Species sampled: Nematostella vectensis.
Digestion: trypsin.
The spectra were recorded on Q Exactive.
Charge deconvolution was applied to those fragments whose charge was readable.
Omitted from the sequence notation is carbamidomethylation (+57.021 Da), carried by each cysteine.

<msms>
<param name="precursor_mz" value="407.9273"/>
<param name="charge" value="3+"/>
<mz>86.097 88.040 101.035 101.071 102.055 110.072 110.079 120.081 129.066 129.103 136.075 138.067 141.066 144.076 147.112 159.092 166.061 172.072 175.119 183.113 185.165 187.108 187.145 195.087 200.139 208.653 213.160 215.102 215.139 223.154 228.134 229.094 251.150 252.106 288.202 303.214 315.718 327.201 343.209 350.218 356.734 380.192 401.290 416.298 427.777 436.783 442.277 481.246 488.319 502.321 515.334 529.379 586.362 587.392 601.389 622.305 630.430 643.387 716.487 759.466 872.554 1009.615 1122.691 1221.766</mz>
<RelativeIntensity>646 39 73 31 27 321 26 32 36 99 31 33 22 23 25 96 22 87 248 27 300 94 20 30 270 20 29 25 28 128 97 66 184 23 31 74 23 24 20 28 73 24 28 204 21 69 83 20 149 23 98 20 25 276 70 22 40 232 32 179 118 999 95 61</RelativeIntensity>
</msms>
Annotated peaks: 175.119 -> y1, 303.214 -> y2, 416.298 -> y3, 208.653 -> y3^2+, 529.379 -> y4, 630.430 -> y5, 315.718 -> y5^2+, 759.466 -> y6, 872.554 -> y7, 436.783 -> y7^2+, 1009.615 -> y8, 1122.691 -> y9, 213.160 -> b2, 350.218 -> b3, 200.139 -> y3-NH3^2+, 427.777 -> y7-H2O^2+, 185.165 -> a2, 1221.766 -> prec, 187.145 -> TL-CO internal, 215.139 -> TL internal, 223.154 -> IH-CO internal, 251.150 -> IH internal, 380.192 -> HLE internal, 86.097 -> L/I immonium, 102.055 -> E immonium, 110.072 -> H immonium
First choice: VIHLETLLKR 0.99
Molecular formula: C56H100N16O14
Error: -0.3 ppm
Cleavages seen: 9 of 9
Measured neutral mass: 1220.760 Da
Residues whose order the peaks leave open: none